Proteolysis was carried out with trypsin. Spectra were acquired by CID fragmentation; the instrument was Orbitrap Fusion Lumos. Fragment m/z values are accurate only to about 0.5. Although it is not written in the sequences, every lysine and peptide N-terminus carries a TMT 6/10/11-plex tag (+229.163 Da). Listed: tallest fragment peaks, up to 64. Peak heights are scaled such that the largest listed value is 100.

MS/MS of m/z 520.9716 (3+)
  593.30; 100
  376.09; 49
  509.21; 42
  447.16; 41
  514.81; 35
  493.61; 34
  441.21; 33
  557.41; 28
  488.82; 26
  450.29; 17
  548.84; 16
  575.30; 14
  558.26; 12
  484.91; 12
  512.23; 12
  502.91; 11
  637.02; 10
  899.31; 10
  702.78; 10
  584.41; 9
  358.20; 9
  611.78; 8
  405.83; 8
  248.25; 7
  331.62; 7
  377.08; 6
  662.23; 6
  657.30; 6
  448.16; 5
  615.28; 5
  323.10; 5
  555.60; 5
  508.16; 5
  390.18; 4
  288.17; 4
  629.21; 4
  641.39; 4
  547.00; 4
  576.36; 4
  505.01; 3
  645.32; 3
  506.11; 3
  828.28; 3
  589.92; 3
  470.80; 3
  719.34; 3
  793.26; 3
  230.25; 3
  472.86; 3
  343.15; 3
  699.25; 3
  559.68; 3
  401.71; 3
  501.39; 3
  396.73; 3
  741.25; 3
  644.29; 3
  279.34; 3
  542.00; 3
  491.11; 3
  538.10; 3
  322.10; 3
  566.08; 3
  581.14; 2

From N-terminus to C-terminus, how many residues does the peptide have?
11 residues long.

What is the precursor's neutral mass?
1559.893 Da, the result of (m/z minus 1.00728) times 3.

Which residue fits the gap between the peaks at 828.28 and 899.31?
The spacing of 71.03 matches alanine (A), whose residue mass is 71.04.

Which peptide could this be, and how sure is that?
VEVPSSASQAK
Conf.: very high, 99%

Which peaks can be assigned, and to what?
358.20: y1-H2O or y5-H2O(2+) | 376.09: y1 | 377.08: y1 isotope | 405.83: b6-H2O(2+) | 441.21: b7-H2O(2+) | 447.16: y2 | 448.16: y2 isotope | 450.29: b7(2+) | 484.91: b8-H2O(2+) | 493.61: b8(2+) | 502.91: y8(2+) | 514.81: precursor-H2O(3+) | 548.84: b9-H2O(2+) | 575.30: y3 | 576.36: y3 isotope | 584.41: b10-H2O(2+) | 593.30: b10(2+) | 644.29: y4-H2O | 662.23: y4 | 741.25: b5 | 828.28: b6 | 899.31: b7

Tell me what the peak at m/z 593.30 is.
m/z 593.30 corresponds to b10(2+), i.e. the first 10 residues (VEVPSSASQA), charge 2+.

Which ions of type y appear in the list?
y1, y2, y3, y4 and y8.

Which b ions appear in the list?
b5, b6, b7, b8 and b10.

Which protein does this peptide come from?
Isoform 2 of 28S rRNA (cytosine-C(5))-methyltransferase (NSUN5, Q96P11-2), residues 425 to 435.